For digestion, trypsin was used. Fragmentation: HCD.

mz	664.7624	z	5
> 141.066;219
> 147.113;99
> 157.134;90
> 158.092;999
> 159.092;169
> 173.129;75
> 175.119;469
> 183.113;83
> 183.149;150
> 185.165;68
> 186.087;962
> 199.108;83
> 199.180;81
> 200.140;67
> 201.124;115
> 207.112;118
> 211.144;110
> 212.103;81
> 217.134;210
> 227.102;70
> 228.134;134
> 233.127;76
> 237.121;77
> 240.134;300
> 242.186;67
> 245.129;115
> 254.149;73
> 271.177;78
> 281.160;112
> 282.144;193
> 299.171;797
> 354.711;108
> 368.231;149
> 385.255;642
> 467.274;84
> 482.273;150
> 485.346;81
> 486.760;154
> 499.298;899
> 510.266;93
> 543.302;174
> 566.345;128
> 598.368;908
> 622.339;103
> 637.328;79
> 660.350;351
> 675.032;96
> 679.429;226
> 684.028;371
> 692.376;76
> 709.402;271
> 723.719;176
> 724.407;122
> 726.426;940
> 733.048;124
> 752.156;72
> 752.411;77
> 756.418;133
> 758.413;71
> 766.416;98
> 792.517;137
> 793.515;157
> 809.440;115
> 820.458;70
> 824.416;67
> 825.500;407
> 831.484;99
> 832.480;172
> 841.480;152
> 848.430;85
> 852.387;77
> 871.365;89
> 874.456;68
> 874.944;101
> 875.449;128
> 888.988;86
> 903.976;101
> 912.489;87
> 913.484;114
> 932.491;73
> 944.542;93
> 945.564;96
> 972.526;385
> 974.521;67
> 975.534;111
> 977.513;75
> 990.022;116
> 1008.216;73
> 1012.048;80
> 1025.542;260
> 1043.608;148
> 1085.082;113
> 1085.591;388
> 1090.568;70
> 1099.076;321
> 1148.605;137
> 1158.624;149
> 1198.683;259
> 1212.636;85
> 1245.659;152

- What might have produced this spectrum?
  {"NAIPFELRTVELLKGQQHSDAFVQVNPLR": "99%"}

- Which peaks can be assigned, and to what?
  a2 = 158.092; internal TV-CO = 173.129; y1 = 175.119; internal TV-H2O = 183.113; internal IP-CO = 183.149; b2 = 186.087; internal VQ-CO = 200.140; internal TV = 201.124; internal IP = 211.144; internal NP = 212.103; internal PF-CO = 217.134; internal VQ = 228.134; internal LK = 242.186; internal PF = 245.129; a3 = 271.177; b3-H2O = 281.160; b3-NH3 = 282.144; b3 = 299.171; y3-NH3 = 368.231; y3 = 385.255; y4-NH3 = 482.273; y4 = 499.298; y5 = 598.368; y6-NH3 = 709.402; y6 = 726.426; y7 = 825.500; b15-H2O++ = 832.480; b15++ = 841.480; y15++ = 848.430; y16-NH3++ = 903.976; y16++ = 912.489; y25+++ = 975.534; b9-NH3 = 1025.542; y9 = 1043.608; y10 = 1158.624; y11 = 1245.659
Probably mixed in: RPNVVLLLTDDQDEVLGGMTPLKK/4 at m/z 663.61, with y1 = 147.113; b4 = 467.274; y4 = 485.346; b5 = 566.345; b6 = 679.429